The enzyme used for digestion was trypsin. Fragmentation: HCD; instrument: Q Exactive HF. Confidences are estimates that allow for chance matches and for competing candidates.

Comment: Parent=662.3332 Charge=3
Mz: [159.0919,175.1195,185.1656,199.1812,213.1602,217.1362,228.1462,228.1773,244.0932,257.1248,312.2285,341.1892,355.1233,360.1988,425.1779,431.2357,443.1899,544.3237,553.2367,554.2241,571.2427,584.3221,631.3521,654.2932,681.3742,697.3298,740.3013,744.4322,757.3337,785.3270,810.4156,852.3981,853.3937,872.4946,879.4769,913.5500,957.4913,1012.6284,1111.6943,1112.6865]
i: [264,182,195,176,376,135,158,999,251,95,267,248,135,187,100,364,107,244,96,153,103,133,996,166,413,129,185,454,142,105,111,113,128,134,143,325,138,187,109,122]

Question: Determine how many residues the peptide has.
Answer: Residue count: 17.

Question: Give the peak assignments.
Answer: 175.1195 = y1 +R; 360.1988 = y3 +GQ; 431.2357 = y4 +A; 544.3237 = y5 +I; 631.3521 = y6 +S; 744.4322 = y7 +L; 872.4946 = y8 +Q; 443.1899 = b4; 571.2427 = b5 +Q; 757.3337 = b6 +W; 425.1779 = b4-H2O; 553.2367 = b5-H2O; 554.2241 = b5-NH3; 740.3013 = b6-NH3; 852.3981 = b7-H2O; 853.3937 = b7-NH3; 244.0932 = QD internal; 257.1248 = QQ internal; 159.0919 = imm. W

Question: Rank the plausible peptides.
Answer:
  QAQDQWLDQQLSIAGQR	firm

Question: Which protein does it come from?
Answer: Serine/threonine-protein phosphatase CPPED1 (CPPED1, A0A9L0STP2), residues 233 to 249; number of other genes with the same peptide: 2.

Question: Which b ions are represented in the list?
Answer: b4, b5 and b6.